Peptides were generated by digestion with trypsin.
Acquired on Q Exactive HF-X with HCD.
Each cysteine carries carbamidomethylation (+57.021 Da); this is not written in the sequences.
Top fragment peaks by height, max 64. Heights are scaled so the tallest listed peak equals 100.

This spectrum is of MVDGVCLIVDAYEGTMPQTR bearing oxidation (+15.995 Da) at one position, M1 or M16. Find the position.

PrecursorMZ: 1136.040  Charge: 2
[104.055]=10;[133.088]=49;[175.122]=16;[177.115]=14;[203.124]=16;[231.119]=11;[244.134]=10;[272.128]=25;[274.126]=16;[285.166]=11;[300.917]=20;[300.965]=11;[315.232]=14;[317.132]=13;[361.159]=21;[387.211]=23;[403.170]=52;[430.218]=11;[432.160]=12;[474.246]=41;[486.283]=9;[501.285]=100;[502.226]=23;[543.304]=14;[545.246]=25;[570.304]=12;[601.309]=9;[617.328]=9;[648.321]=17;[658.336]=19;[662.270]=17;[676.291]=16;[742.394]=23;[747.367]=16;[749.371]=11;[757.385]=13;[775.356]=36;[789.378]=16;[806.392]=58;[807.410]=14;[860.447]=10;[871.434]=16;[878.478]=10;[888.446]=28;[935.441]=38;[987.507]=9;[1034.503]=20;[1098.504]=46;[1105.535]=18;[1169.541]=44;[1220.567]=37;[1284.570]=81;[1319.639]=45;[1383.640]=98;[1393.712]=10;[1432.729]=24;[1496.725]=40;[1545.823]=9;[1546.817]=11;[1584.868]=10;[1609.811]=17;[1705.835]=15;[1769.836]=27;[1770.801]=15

M16, not M1, is consistent with y7 at 806.392, y11 at 1284.570 and y12 at 1383.640. The modification resides on M16; written in full, MVDGVCLIVDAYEGTM(+15.99)PQTR.

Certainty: 99%
Peak annotations:
  104.055 imm M
  175.122 y1
  203.124 a2
  231.119 b2
  272.128 VDG internal
  274.126 CL internal
  317.132 GVC internal
  387.211 CLI internal
  403.170 b4
  430.218 GVCL internal
  432.160 DGVC internal
  486.283 VCLI internal
  501.285 y4
  648.321 y5
  662.270 b6
  742.394 y7-CH4SO
  747.367 a7
  749.371 y6
  775.356 b7
  806.392 y7
  860.447 a8
  871.434 y8-CH4SO
  888.446 b8
  935.441 y8
  987.507 b9
  1034.503 y9-CH4SO
  1098.504 y9
  1105.535 y10-CH4SO
  1169.541 y10
  1220.567 y11-CH4SO
  1284.570 y11
  1319.639 y12-CH4SO
  1383.640 y12
  1432.729 y13-CH4SO
  1496.725 y13
  1609.811 y14
  1705.835 y15-CH4SO
  1769.836 y15
  1770.801 b16